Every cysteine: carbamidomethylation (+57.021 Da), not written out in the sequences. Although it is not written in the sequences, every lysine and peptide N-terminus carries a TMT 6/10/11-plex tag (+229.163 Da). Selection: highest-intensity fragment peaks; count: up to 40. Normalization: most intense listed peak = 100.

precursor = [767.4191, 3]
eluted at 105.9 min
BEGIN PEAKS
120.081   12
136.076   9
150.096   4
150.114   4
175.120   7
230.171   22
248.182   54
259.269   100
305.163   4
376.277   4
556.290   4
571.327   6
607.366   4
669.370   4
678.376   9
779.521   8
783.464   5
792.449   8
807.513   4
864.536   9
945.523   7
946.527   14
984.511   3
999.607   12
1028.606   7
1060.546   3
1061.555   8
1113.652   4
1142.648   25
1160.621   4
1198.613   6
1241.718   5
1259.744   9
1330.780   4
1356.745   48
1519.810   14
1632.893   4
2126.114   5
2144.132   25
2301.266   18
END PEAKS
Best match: KGYGYNVDYLLSFFR
How sure: almost certain
Precursor mass error: -2.3 ppm; Matched intensity: 22%; Backbone bonds with an ion: 8 of 14; From protein: Redox-sensing transcriptional repressor Rex (rex, O05521); Protein positions: 63-77; Taxon: Bacillus subtilis; Neutral mass: 2299.235 Da; Order taken from the database: K1-Y3, Y5-N6, Y9-L10, S12-F14
Annotated peaks: 230.171 = whole tag, 120.081 = immonium F, 864.536 = b4, 678.376 = b8²⁺, 136.076 = immonium Y, 779.521 = a3, 175.120 = y1, 945.523 = y7, 571.327 = b6²⁺, 2126.114 = b14, 807.513 = b3, 669.370 = y5, 556.290 = y4, 305.163 = y2-NH3, 1060.546 = y8

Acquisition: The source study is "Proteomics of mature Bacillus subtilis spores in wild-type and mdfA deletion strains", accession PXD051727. The analysed material came from Bacillus subtilis PY79. The study asks how metabolic differentiation during sporulation, which depends on the mdfA (yjbA) gene, affects the proteome of mature Bacillus subtilis spores. Wild-type and mdfA deletion spores were labelled with two TMT10plex tags (129C and 130N), combined, and split into eight high-pH reversed-phase fractions. Conditions of this sample: strain: PY79; material: mature spores; extract: high pH reversed-phase peptide fraction; fraction: 8. Proteins were digested with trypsin. The instrument used was Orbitrap Fusion.